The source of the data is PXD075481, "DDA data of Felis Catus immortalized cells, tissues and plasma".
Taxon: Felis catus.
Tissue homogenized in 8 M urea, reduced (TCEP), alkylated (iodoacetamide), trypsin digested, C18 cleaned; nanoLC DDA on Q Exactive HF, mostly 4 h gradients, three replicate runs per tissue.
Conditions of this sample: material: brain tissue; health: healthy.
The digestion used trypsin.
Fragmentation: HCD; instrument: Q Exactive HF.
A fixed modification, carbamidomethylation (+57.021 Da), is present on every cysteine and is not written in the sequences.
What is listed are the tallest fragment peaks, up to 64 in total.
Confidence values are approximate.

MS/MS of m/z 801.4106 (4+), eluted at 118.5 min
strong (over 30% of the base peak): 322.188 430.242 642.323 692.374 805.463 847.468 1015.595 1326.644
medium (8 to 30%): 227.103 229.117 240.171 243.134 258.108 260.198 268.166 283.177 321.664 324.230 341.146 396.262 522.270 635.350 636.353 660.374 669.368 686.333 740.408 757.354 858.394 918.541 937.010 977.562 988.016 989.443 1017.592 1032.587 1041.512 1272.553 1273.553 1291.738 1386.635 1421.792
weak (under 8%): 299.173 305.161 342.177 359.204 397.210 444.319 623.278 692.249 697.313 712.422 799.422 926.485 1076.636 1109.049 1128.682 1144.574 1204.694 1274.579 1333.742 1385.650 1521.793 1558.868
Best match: NRPTSIAWDGLDPGKLYTLVM[Oxidation]TDPDAPSR
Certainty: likely
Alternative assignments: NRPTSIAWDGLDP[Oxidation]GKLYTLVMTDPDAPSR (long shot)
The peaks do not settle the modification site.
From protein: Phosphatidylethanolamine-binding protein 1 (PEBP1, A0ABI7Z938) | Residues: 91-119 | Protein's organism: Felis catus
Peak annotations for the first candidate: 283.18 = internal PGK; 321.66 = y6(2+); 342.18 = y3-NH3; 359.20 = y3; 396.26 = internal PGKL; 430.24 = y4; 642.32 = y6; 660.37 = internal PGKLYT; 669.37 = b6; 740.41 = b7; 757.35 = y7; 858.39 = y8; 926.49 = b8; 1041.51 = b9; 1326.64 = b12